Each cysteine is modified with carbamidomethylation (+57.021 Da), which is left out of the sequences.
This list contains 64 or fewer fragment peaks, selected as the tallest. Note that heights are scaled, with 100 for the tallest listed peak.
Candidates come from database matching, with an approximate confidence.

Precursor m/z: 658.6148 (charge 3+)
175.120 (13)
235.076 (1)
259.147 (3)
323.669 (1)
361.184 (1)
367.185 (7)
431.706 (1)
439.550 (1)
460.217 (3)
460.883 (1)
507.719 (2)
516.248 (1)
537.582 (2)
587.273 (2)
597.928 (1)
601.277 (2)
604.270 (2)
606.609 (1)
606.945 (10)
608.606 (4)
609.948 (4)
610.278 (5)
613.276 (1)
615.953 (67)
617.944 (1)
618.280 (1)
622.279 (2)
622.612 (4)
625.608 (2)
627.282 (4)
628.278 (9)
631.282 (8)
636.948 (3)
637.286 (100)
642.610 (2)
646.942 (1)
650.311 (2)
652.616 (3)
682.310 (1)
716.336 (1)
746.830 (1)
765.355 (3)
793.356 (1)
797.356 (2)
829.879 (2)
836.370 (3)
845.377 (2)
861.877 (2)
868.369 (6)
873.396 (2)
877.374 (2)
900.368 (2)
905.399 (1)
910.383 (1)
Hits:
1. M[+15.9949]SETERQSM[+15.9949]ESERADR (prob. 90%)
PTMs: oxidation on M1 and oxidation on M9; Chemical formula: C73H124N26O34S2; Calculated mass: 1972.8215 Da; Share of listed intensity explained: 46%; Bond coverage: 8 of 15; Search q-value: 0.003
Fragment matches: 175.120 y1 | 361.184 y3 | 259.147 y4++ | 323.669 y5++ | 367.185 y6++ | 431.706 y7++ | 537.582 y13+++ | 235.076 b2 | 900.368 b15++ | 716.336 y6-NH3 | 845.377 y7-NH3 | 682.310 y11-NH3++ | 746.830 y12-NH3++ | 797.356 y13-NH3++ | 861.877 y14-NH3++ | 905.399 y15-NH3++ | 637.286 precursor-CH4SO+++ | 652.616 precursor-H2O+++

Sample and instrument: Protein cleavage by trypsin. Acquired on Orbitrap Exploris 480 with HCD.